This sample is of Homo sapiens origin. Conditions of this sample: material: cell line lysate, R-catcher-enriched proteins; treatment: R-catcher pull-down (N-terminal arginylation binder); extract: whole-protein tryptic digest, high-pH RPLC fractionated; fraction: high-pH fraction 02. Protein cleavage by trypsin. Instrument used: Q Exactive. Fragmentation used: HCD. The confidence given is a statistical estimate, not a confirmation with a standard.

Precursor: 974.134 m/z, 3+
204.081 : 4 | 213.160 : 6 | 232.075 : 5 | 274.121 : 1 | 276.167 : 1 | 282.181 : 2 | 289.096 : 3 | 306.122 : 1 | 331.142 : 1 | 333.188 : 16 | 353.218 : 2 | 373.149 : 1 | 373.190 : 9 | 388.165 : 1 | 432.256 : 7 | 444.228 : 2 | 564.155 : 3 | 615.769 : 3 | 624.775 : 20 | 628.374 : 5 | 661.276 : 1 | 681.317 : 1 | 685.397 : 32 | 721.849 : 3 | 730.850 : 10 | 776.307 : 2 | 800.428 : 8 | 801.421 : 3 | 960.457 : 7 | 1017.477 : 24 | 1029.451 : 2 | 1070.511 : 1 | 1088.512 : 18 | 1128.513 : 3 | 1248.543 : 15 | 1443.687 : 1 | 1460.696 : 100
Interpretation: no confident match